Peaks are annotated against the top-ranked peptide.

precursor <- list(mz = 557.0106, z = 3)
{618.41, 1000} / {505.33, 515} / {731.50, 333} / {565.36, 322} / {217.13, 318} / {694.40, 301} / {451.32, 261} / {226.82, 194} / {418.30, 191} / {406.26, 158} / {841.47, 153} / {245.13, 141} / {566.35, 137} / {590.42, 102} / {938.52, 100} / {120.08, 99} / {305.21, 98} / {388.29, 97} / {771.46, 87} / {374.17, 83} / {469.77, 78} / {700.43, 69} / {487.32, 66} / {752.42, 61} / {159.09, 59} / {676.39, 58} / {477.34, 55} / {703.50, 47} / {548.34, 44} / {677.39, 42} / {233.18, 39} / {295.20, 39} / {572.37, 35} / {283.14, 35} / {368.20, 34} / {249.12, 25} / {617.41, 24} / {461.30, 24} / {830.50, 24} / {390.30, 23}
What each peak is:
| m/z | ion |
|---|---|
| 120.08 | F immonium |
| 217.13 | int(PF-CO) |
| 245.13 | int(PF) |
| 305.21 | cleaved tag |
| 374.17 | int(PFE) |
| 406.26 | b1 |
| 451.32 | y1 |
| 469.77 | y5++ |
| 477.34 | a2 |
| 487.32 | b2-H2O |
| 505.33 | b2 |
| 548.34 | y2-NH3 |
| 565.36 | y2 |
| 590.42 | a3 |
| 618.41 | b3 |
| 676.39 | y3-H2O |
| 694.40 | y3 |
| 703.50 | a4 |
| 731.50 | b4 |
| 841.47 | y4 |
| 938.52 | y5 |
Suggested sequence: [TMTpro]-TVLIPFENK[TMTpro]
Assignment confidence: 99%
Mods: a TMTpro tag on the N-terminus and a TMTpro tag on K9; Molecular formula: C66[13C]14H131N13[15N]4O20; Mass error: -0.5 ppm; Matched intensity: 78%; Measured neutral mass: 1668.010 Da; Residues whose order the peaks leave open: none
Apparently also in the isolation window: [TMTpro]-LPGQAFWDK[TMTpro], 3+, precursor 557.32. Ions: y2 566.35, b3 572.37, b4 700.43, y3 752.42, b5 771.46

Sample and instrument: Peptides were produced with trypsin as the protease. These spectra were measured on Orbitrap Fusion Lumos.